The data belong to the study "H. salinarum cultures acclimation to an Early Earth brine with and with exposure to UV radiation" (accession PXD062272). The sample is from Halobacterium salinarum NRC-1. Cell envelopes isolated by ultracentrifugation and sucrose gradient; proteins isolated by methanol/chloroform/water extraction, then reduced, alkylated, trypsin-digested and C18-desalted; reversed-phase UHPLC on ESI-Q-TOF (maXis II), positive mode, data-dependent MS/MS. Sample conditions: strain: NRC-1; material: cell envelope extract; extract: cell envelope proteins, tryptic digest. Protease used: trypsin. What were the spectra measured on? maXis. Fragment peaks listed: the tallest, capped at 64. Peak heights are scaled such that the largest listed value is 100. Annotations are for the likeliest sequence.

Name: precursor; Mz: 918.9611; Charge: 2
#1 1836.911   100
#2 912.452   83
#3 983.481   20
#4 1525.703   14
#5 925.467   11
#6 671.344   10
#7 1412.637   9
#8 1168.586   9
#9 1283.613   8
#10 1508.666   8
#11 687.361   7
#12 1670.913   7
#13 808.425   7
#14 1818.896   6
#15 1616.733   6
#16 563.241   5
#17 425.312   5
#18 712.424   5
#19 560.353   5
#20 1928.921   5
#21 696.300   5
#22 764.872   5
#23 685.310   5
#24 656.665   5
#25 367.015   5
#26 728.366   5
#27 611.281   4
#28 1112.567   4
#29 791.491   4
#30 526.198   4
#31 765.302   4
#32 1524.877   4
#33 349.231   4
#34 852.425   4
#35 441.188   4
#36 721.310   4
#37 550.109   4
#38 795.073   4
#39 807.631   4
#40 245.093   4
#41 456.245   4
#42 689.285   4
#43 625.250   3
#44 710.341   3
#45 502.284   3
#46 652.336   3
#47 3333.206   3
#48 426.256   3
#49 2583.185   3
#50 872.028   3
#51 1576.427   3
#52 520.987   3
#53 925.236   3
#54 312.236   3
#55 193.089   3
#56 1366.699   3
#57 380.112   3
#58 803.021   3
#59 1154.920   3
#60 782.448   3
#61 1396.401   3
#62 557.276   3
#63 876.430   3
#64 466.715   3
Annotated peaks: int IVNE at 456.25 | b6-NH3 at 652.34 | y7 at 671.34 | y8 at 728.37 | y10 at 912.45 | b9 at 925.47 | y11 at 983.48 | y13 at 1168.59 | y16-NH3 at 1508.67 | y16 at 1525.70 | precursor at 1836.91
Best candidate: VIVNENGQAPSGGGGPVER
ID confidence: 90%
Elemental formula: C76H125N25O28 | Calculated monoisotopic mass: 1835.9126 Da | Precursor mass error: -2.7 ppm | Species: Halobacterium salinarum | Observed mass: 1835.908 Da | Residues whose order the peaks leave open: V1-V3, N4-N6, G7-Q8, P10-S11, G13-R19